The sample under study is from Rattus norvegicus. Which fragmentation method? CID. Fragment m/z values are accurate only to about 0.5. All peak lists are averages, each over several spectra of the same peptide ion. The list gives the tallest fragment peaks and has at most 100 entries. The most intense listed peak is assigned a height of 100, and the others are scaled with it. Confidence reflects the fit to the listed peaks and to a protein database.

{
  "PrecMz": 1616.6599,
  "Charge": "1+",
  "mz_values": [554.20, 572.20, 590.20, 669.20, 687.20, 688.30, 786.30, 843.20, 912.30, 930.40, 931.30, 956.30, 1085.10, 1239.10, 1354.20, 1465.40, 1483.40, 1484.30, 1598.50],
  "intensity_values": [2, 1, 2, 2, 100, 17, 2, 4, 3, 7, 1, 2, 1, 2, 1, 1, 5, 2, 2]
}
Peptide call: WTDEELGVPPDDED
Estimated confidence: confident
Peak labels:
687.20,y_6
843.20,y_8 +GV
956.30,y_9 +L
930.40,b_8
912.30,b_8-18
688.30,y_6 iso1
931.30,b_8 iso1